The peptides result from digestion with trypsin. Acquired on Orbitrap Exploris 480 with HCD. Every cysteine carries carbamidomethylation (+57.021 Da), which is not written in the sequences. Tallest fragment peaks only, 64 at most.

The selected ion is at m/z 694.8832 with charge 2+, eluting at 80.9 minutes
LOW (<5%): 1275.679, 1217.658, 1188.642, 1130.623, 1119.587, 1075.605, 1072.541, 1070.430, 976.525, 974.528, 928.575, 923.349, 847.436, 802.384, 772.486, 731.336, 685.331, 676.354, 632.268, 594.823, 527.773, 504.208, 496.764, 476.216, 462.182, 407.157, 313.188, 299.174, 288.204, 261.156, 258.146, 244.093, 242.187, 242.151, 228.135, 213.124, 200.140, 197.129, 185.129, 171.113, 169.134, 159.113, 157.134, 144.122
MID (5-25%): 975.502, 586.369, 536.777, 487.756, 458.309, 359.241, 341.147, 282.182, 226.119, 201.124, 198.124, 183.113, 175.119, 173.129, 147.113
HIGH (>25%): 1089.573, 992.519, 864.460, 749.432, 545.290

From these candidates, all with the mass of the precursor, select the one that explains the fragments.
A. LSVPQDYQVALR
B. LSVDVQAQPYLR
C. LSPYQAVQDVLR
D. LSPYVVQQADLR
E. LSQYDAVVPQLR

Best fit: A
The b and y ions that match come to 15 for A, 9 for B, 6 for C, 6 for D and 6 for E.

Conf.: 99%
Ions assigned:
157.134	AL-28 internal
169.134	VP-28 internal
171.113	VA internal
173.129	a2
175.119	y1
183.113	b2-18
185.129	AL internal
197.129	VP internal
198.124	PQ-28 internal
200.140	QV-28 internal
201.124	b2
226.119	PQ internal
228.135	QV internal
244.093	QD internal
282.182	b3-18
288.204	y2
299.174	QVA internal
341.147	PQD internal
359.241	y3
407.157	QDY internal
458.309	y4
487.756	y8-18^2+
496.764	y8^2+
504.208	PQDY internal
536.777	y9-17^2+
545.290	y9^2+
586.369	y5
594.823	y10^2+
632.268	PQDYQ internal
731.336	PQDYQV internal
749.432	y6
847.436	y7-17
864.460	y7
975.502	y8-17
992.519	y8
1072.541	y9-17
1089.573	y9
1188.642	y10
1275.679	y11